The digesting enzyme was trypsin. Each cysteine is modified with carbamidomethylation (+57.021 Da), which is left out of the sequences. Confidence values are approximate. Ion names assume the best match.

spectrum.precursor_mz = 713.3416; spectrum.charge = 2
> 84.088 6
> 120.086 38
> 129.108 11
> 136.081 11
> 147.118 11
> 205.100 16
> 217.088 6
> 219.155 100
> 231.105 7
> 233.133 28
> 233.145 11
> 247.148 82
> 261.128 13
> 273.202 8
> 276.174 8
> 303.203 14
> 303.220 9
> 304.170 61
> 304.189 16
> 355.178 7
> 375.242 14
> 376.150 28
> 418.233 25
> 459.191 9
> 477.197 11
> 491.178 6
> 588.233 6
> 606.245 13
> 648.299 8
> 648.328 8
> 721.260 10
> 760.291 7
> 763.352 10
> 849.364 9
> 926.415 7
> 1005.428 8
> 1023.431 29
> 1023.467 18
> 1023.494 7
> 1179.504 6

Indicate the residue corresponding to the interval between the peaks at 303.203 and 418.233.
The difference is 115.030, which corresponds to asparagine (N) with deamidation, residue mass 115.027.

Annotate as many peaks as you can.
ion	m/z
y(1) +K	147.118
y(3) +GV	303.203
y(4) +N[Deamidated]	418.233
y(6) +TE	648.328
y(7) +D	763.352
y(8) +Y	926.415
y(9) +P	1023.467
b(2) +VF	247.148
b(3) +G	304.170
y(9)-H2O	1005.428
a(2)	219.155
a(3)	276.174
int(FG)	205.100
int(PY-CO)	233.133
int(PY)	261.128
int(PYD)	376.150
int(PYDT)	477.197
int(PYDTE)	606.245

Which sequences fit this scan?
VFGVPYDTEN[Deamidated]GVK [95%]

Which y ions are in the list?
y1, y3, y4, y6, y7, y8 and y9.